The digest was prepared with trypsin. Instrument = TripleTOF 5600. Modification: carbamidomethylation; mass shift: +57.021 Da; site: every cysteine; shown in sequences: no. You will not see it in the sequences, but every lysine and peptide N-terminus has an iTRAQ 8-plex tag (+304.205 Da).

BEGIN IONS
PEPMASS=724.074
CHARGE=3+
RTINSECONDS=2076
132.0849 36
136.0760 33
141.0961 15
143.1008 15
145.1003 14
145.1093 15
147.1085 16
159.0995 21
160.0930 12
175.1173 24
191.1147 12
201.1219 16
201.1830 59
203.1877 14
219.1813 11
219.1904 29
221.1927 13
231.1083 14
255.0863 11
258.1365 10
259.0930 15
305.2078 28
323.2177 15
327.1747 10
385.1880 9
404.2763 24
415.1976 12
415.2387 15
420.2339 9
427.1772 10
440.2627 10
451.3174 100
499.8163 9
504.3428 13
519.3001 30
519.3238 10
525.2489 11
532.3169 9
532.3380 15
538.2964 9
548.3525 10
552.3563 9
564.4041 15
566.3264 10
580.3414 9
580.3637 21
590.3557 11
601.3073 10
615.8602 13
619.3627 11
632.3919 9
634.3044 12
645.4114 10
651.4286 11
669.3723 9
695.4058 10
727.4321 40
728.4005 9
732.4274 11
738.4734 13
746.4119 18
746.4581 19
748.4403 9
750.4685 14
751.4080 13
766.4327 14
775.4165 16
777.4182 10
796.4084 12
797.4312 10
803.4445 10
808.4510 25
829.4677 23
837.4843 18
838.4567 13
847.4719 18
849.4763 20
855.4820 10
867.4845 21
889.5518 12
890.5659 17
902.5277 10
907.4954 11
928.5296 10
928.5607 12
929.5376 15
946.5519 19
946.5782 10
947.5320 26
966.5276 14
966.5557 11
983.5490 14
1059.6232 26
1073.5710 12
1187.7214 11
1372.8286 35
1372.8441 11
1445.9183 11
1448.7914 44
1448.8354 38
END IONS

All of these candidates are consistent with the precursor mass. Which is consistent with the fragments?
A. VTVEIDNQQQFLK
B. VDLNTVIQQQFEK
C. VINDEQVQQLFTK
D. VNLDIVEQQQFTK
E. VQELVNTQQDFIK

VDLNTVIQQQFEK, labeled B. The counts of b and y ions that match are 3 for A, 11 for B, 3 for C, 3 for D and 4 for E.

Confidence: 99%
Fragment annotation:
- y(1), 451.3174
- y(3), 727.4321
- b(2), 519.3001
- b(7), 1059.6232
- b(1), 404.2763
- b(5)-H2O, 829.4677
- y(2), 580.3637
- b(6), 946.5519
- y(4)-H2O, 837.4843
- b(5), 847.4719
- b(6)-NH3, 929.5376
- y(5), 983.5490
- y(5)-NH3, 966.5276
- y(4)-NH3, 838.4567
- b(6)-H2O, 928.5296
- y(4), 855.4820
- b(3), 632.3919